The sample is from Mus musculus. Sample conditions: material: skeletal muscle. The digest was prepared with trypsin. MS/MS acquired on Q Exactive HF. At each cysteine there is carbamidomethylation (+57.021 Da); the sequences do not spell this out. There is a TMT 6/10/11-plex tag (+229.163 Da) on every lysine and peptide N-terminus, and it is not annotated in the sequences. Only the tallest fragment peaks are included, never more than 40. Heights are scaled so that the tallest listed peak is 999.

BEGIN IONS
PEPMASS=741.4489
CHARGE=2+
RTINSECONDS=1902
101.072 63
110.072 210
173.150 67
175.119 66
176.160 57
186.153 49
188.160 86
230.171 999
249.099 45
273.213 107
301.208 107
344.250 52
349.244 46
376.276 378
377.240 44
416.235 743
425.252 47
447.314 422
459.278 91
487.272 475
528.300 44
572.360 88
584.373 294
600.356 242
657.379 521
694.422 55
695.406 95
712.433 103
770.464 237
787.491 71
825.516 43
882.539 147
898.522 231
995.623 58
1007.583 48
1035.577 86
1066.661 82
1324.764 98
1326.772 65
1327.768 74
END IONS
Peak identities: 376.276 -> y1, 447.314 -> y2, 584.373 -> y3, 712.433 -> y4, 825.516 -> y5, 882.539 -> y6, 995.623 -> y7, 1066.661 -> y8, 301.208 -> b1, 416.235 -> b2, 487.272 -> b3, 600.356 -> b4, 657.379 -> b5, 770.464 -> b6, 898.522 -> b7, 1035.577 -> b8, 694.422 -> y4-H2O, 695.406 -> y4-NH3, 273.213 -> a1, 459.278 -> a3, 572.360 -> a4, 1007.583 -> a8, 101.072 -> immonium Q, 110.072 -> immonium H, 230.171 -> whole tag
Hits:
* ADAIGIQHAK: 0.99
Bond coverage: 9 of 9; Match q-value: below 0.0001; Source protein: Nebulin (Neb, A0A571BF58); Protein's organism: Mus musculus; Observed mass: 1480.883 Da